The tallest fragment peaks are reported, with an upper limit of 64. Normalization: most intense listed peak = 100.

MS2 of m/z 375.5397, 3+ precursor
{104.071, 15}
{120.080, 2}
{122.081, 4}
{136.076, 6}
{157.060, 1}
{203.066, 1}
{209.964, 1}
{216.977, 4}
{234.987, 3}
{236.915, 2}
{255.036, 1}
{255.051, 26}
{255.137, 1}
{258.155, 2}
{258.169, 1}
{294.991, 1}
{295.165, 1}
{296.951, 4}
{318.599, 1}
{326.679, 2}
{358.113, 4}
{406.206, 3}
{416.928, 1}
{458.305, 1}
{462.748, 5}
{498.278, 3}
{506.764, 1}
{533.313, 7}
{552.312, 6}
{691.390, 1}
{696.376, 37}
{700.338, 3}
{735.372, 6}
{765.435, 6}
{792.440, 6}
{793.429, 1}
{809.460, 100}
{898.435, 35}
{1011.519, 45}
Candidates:
1. LSDTRTRYL (confident, 99%)
Elemental formula: C48H81N15O16 | Theoretical neutral mass: 1123.5986 Da | Bond coverage: 5 of 8 | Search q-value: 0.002 | Protein: Splicing factor 3B subunit 3 (SF3B3, Q15393) | Protein positions: 686-694 | Observed mass: 1123.597 Da | Residues the ladder does not order: T4-R5, T6-R7, Y8-L9
Explained peaks: 136.08 -> immonium Y, 203.07 -> internal SD, 258.16 -> internal TR, 295.17 -> y2, 462.75 -> y7^2, 552.31 -> y4, 691.39 -> y5-NH3, 792.44 -> y6-NH3, 809.46 -> y6, 1011.52 -> y8

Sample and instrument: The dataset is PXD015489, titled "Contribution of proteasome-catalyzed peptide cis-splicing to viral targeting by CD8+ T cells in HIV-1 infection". The origin of the sample is Homo sapiens. The sample: strain: CD4.221 HLA-C*03:03 transfectant; material: B cell line cells; treatment: HIV-1 NL4-3 infection; extract: HLA class I-bound peptides (W6/32 immunoprecipitation). Prep note: protease digestion skipped. Recorded on Orbitrap Fusion Lumos.